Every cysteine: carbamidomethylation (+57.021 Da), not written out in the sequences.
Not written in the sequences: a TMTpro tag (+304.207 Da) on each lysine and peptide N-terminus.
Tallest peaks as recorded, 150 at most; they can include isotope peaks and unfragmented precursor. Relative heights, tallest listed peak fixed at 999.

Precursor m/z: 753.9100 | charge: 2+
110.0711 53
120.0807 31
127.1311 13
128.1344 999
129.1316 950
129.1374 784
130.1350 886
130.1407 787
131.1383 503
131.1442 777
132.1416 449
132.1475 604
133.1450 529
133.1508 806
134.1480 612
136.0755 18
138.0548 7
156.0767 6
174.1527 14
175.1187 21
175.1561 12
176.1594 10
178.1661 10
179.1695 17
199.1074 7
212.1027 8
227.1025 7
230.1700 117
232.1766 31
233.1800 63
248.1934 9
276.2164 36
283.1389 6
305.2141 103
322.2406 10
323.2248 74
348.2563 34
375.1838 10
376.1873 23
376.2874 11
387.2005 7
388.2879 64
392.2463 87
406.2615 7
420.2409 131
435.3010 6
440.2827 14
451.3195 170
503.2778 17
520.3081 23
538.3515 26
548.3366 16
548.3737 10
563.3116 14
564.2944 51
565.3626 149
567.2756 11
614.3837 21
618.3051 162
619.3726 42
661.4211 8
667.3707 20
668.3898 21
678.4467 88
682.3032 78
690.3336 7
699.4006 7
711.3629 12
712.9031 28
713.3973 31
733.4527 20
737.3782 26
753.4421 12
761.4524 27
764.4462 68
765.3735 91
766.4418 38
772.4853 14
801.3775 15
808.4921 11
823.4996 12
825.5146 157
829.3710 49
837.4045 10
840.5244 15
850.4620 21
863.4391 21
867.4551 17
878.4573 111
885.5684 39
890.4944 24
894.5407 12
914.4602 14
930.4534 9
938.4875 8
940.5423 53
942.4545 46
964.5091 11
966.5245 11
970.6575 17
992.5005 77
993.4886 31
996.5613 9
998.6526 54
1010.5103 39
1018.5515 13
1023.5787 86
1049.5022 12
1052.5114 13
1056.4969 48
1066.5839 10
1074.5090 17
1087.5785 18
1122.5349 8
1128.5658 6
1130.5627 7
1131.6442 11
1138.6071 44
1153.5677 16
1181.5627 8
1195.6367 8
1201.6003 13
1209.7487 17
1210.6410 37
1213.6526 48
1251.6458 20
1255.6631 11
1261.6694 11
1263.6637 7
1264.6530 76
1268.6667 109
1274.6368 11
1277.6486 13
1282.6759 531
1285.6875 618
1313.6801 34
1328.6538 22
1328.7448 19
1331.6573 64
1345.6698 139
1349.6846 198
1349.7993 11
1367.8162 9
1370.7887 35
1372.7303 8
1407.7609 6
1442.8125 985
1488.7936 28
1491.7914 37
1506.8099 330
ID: DM[+15.9949]DFLNK
Chance of being right: 0.99
Error: +0.6 ppm
Cleavages seen: 6 of 6
Protein: Phosphatidylinositol 5-phosphate 4-kinase type-2 gamma (Pip4k2c, O88370)
Organism: Rattus norvegicus
Order not shown by the fragments: none
Annotated peaks:
mz,ion
128.1344,reporter ion
129.1316,reporter ion
130.1350,reporter ion
133.1508,reporter ion
130.1407,reporter ion
129.1374,reporter ion
131.1442,reporter ion
134.1480,reporter ion
132.1475,reporter ion
133.1450,reporter ion
131.1383,reporter ion
132.1416,reporter ion
1506.8099,parent
451.3195,y1
618.3051,b3-CH4SO
825.5146,y4
565.3626,y2
420.2409,b1
878.4573,b5-CH4SO
305.2141,tag ion
765.3735,b4-CH4SO
678.4467,y3
392.2463,a1
1023.5787,y6-CH4SO
682.3032,b3
992.5005,b6-CH4SO
940.5423,y5
829.3710,b4
1056.4969,b6
942.4545,b5
120.0807,F immonium
1087.5785,y6
503.2778,b2-CH4SO
548.3366,y2-NH3
801.3775,a4
914.4602,a5
127.1311,reporter ion
567.2756,b2
808.4921,y4-NH3
661.4211,y3-NH3

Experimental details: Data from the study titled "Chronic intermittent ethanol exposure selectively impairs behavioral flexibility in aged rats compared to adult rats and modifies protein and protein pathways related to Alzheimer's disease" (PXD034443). Sample origin: Rattus norvegicus. The sample: material: hippocampus; time: aged (70 weeks old at start); tmt mix: ethanol gavage and water gavage rats; fraction: 24. The digesting enzyme was trypsin. The data come from Q Exactive HF.